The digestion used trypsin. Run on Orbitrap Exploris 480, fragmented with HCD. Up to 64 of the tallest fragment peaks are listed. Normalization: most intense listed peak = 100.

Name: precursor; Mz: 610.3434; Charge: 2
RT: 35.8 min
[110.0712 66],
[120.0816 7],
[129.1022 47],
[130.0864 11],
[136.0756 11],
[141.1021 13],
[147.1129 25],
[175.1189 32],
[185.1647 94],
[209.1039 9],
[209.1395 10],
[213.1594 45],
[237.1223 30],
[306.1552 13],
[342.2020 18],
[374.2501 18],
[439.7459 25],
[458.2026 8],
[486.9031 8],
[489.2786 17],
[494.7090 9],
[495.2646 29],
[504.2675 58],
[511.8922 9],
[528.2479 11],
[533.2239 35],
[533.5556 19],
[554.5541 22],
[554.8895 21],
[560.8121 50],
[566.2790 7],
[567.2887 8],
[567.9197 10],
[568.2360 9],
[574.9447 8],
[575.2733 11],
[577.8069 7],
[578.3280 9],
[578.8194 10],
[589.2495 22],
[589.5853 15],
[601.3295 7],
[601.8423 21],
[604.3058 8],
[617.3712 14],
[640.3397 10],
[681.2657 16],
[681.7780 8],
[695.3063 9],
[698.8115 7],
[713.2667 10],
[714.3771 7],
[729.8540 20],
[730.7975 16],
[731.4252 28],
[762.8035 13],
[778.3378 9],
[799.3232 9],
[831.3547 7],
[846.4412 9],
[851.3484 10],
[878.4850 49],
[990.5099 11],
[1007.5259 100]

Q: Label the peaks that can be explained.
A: {"175.1189": "y1", "374.2501": "y3", "617.3712": "y5", "731.4252": "y6", "878.4850": "y7", "439.7459": "y7^2+", "1007.5259": "y8", "504.2675": "y8^2+", "560.8121": "y9^2+", "213.1594": "b2", "342.2020": "b3", "846.4412": "b7", "990.5099": "y8-NH3", "495.2646": "y8-H2O^2+", "714.3771": "b6-NH3", "185.1647": "a2", "120.0816": "imm. F"}

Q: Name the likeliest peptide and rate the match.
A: {"VIEFNKDAKR": "confident"}

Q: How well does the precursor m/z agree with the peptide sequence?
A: That is an error of +0.1 ppm, since the calculated m/z is 610.3433.

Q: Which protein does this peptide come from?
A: Small ribosomal subunit protein bS1 (BT_4345, Q89ZN2, Bacteroides thetaiotaomicron), residues 523 to 532 (other genes whose proteins hold it: 7).